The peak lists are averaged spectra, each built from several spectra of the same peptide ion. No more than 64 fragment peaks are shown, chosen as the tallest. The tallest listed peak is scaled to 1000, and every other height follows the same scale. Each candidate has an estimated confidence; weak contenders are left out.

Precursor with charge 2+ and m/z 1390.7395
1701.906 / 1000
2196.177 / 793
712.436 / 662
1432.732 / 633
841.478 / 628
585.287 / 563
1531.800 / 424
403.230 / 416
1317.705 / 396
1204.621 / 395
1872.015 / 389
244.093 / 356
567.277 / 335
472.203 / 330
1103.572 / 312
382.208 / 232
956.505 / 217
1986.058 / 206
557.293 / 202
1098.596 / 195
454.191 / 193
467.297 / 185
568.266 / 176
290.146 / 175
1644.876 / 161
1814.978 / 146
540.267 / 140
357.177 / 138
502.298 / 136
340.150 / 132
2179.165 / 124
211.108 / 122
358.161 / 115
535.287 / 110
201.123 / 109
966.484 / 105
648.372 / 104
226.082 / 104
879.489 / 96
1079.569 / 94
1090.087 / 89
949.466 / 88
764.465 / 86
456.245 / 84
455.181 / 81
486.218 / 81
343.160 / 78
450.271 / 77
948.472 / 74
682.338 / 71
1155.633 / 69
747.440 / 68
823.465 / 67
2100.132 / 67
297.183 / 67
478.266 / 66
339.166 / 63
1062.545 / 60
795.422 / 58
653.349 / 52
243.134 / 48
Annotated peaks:
m/z 290.146: y2 +DR
m/z 403.230: y3 +L
m/z 502.298: y4 +V
m/z 712.436: y6 +PL
m/z 841.478: y7 +E
m/z 956.505: y8 +D
m/z 1103.572: y9 +F
m/z 1204.621: y10 +T
m/z 1317.705: y11 +L
m/z 1432.732: y12 +D
m/z 1531.800: y13 +V
m/z 1644.876: y14 +L
m/z 1701.906: y15 +G
m/z 1814.978: y16 +I
m/z 1872.015: y17 +G
m/z 1986.058: y18 +N
m/z 2196.177: y20 +PL
m/z 1098.596: y20(2+)
m/z 358.161: b3 +EVE
m/z 472.203: b4 +N
m/z 585.287: b5 +L
m/z 682.338: b6 +P
m/z 795.422: b7 +L
m/z 966.484: b9 +NG
m/z 1079.569: b10 +I
m/z 823.465: y7-H2O
m/z 2179.165: y20-NH3
m/z 1090.087: y20-NH3(2+)
m/z 211.108: b2-H2O
m/z 340.150: b3-H2O
m/z 454.191: b4-H2O
m/z 455.181: b4-NH3
m/z 567.277: b5-H2O
m/z 568.266: b5-NH3
m/z 948.472: b9-H2O
m/z 949.466: b9-NH3
m/z 1062.545: b10-NH3
m/z 201.123: a2
m/z 557.293: a5
m/z 226.082: internal EN-H2O
m/z 244.093: internal EN
m/z 339.166: internal ENL-H2O
m/z 343.160: internal VEN
m/z 357.177: internal ENL
m/z 382.208: internal PLNG
m/z 456.245: internal VENL
Rank 1: EVENLPLNGIGLVDLTFDEPLVLDR
P(correct): 99%
Molecular formula: C125H202N30O41
Protein's organism: Escherichia coli
Order not fixed by the main ion series: E1-E3, P20-L21, D24-R25

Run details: The sample was taken from Escherichia coli. How were the ions fragmented? By HCD.